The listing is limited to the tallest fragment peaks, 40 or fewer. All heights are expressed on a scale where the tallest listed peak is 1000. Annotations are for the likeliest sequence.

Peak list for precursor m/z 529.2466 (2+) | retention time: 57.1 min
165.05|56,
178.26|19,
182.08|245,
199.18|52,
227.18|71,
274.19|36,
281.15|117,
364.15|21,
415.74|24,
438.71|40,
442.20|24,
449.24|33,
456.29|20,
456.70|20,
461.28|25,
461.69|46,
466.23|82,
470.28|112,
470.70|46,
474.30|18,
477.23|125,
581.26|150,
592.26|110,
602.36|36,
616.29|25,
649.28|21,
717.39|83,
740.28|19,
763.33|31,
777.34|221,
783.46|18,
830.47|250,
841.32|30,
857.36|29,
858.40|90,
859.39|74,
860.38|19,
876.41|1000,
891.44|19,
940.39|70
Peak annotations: y1+ +Y 182.08 | y2+ +V 281.15 | y4+ +GQ 466.23 | y5+ +D 581.26 | b3+ +FTD 364.15 | b4+ +I 477.23 | b5+ +D 592.26 | b6+ +G 649.28 | b7+ +Q 777.34 | b8+ +V 876.41 | b8-H2O+ 858.40 | b8-NH3+ 859.39 | a4+ 449.24
Plausible peptides: {"FTDIDGQVY": "confident, 99%"}
Molecular formula: C48H68N10O17; Explained intensity: 65%; Source protein: WD repeat-containing protein 11 (WDR11, Q9BZH6); Location: 681-689; Organism: Homo sapiens; Precursor neutral mass: 1056.479 Da
Looks chimeric with: ILLDQTVRV [z=2] - b2+ 227.18 | y2+ 274.19 | y4+ 474.30 | y5+ 602.36 | y6+ 717.39 | b7+ 783.46 | y7+ 830.47

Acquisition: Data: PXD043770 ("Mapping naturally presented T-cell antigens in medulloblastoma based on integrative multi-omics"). This one is from Homo sapiens. The sample: material: brain tumor tissue; clinical group: medulloblastoma; extract: HLA class I immunoprecipitation (W6/32). No protease step here; the peptides were measured undigested. The instrument in this experiment was Orbitrap Fusion Lumos; ions were fragmented by CID.